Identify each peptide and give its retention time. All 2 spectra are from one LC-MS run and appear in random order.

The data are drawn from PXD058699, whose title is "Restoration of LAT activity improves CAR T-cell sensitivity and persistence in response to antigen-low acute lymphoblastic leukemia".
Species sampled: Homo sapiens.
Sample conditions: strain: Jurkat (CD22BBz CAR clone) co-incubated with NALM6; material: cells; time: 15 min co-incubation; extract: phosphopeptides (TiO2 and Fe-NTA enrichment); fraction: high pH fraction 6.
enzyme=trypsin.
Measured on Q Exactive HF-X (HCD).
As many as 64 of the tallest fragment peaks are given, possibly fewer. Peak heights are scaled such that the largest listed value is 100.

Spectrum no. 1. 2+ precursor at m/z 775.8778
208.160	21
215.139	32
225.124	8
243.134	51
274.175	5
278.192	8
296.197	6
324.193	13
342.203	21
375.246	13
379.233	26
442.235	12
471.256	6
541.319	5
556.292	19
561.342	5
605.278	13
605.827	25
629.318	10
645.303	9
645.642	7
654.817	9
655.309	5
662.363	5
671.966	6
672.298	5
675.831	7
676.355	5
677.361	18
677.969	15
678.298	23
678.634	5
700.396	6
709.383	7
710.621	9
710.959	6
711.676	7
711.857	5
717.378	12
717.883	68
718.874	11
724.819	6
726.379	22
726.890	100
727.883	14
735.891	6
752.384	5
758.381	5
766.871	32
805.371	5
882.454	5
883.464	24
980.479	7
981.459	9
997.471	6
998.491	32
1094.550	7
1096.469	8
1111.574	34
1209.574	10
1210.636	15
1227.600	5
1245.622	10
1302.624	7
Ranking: {"ELVLDNS(ph)R(+6)SNEGK(+4)": "90%", "ELVLDNSR(+6)S(ph)NEGK(+4)": "5%"}
Matched peaks (first sequence):
208.160: y2
215.139: a2
225.124: b2-H2O
243.134: b2
324.193: b3-H2O
342.203: b3
442.235: y8-H3PO4^2
556.292: y10-H3PO4^2
605.278: y10^2
605.827: y11-H3PO4^2
654.817: y11^2
662.363: y12-H3PO4^2
672.298: b11^2
700.396: y6
726.890: precursor-H3PO4^2
766.871: precursor-H2O^2
883.464: y8-H3PO4
998.491: y9-H3PO4
1096.469: y9
1111.574: y10-H3PO4
1209.574: y10
1210.636: y11-H3PO4
1245.622: b11-H3PO4
1302.624: b12-H3PO4
RT: 31.4 min

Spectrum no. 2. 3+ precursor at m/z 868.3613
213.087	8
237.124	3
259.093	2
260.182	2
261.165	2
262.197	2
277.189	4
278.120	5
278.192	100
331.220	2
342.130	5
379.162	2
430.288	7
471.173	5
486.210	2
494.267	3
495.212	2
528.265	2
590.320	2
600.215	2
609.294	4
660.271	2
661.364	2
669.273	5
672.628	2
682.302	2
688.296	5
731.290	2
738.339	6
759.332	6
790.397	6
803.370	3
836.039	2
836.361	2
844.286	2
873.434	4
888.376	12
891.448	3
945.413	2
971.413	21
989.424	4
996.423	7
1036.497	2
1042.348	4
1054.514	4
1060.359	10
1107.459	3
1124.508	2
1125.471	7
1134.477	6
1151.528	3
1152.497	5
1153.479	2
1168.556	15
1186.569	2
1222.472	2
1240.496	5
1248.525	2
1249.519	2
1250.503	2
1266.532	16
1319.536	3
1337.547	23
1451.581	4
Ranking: {"R(+6)VS(ph)VC(cam)AETYNPDEEEEDTDPR(+6)": "99%"}
Matched peaks:
213.087: int(PD)
259.093: int(EE)
260.182: y2-H2O
261.165: y2-NH3
262.197: b2
278.192: y2
331.220: b3-H3PO4
342.130: int(PDE)
379.162: int(TYN)
430.288: b4-H3PO4
471.173: int(PDEE)
486.210: b8-H2O^2
494.267: y4
495.212: b8^2
528.265: b4
590.320: b5-H3PO4
600.215: int(PDEEE)
609.294: y5
660.271: y11-H2O^2
661.364: b6-H3PO4
669.273: y11^2
682.302: b11^2
688.296: b5
731.290: b12-NH3^2
738.339: y6
759.332: b6
790.397: b7-H3PO4
888.376: b7
891.448: b8-H3PO4
971.413: b8-H2O
989.424: b8
996.423: y8
1054.514: b9-H3PO4
1107.459: y9-H2O
1125.471: y9
1134.477: b9-H2O
1152.497: b9
1168.556: b10-H3PO4
1222.472: y10-H2O
1240.496: y10
1248.525: b10-H2O
1249.519: b10-NH3
1266.532: b10
1319.536: y11-H2O
1337.547: y11
1451.581: y12
RT: 57.7 min